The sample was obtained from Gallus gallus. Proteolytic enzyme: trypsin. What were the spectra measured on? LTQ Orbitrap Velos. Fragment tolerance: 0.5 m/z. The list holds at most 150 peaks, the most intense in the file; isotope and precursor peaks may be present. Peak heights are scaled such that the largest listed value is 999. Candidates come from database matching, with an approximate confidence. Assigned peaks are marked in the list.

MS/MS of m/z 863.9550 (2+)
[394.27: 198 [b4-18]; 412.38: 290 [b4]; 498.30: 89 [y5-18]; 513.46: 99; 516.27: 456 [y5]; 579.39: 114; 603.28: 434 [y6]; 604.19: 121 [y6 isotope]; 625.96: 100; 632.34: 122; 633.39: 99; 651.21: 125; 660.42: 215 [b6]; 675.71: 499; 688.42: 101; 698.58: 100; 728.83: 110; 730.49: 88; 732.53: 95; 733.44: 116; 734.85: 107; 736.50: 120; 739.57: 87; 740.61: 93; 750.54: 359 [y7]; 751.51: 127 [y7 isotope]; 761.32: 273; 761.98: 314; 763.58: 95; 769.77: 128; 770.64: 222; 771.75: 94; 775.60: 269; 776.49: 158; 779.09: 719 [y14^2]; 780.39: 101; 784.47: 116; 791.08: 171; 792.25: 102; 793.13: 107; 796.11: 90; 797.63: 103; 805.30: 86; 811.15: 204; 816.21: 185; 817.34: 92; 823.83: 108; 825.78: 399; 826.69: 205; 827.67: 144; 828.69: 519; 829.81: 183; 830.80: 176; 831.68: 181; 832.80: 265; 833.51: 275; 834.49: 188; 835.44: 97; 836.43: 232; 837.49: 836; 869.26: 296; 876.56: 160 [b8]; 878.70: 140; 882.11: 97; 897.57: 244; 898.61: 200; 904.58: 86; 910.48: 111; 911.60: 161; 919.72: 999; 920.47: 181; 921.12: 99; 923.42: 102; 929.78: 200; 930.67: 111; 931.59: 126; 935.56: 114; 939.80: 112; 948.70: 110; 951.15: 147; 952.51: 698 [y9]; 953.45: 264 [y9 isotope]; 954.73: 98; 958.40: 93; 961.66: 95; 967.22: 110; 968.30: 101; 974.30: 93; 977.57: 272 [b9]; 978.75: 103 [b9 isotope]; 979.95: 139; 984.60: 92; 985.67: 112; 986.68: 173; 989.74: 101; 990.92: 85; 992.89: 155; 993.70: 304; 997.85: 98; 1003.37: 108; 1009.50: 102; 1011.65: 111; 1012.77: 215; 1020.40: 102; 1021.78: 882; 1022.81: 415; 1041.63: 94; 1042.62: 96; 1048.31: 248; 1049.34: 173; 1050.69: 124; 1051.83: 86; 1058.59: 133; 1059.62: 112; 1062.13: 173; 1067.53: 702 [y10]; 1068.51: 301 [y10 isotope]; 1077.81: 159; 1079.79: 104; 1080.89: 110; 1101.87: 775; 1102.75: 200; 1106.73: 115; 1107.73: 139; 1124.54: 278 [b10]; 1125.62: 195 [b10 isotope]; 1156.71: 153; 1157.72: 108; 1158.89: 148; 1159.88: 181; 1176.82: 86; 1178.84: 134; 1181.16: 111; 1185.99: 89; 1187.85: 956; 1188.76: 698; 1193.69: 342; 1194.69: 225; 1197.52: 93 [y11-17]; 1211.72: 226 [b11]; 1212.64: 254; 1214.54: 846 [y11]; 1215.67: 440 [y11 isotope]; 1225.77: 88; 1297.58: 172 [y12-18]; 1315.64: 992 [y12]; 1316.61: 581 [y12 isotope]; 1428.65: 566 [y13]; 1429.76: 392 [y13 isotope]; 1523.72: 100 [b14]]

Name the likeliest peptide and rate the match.
GLKLTFDTTFSPNTGK
Certainty: confident, 99%
Next best: -

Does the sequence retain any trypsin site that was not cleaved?
Yes: after K3 (1 in all).

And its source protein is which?
Non-selective voltage-gated ion channel VDAC2 (VDAC2, A0A8V0ZPZ5), residues 145 to 160.

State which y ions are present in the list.
y5, y6, y7, y9, y10, y11, y12, y13 and y14.

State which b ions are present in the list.
b4, b6, b8, b9, b10, b11 and b14.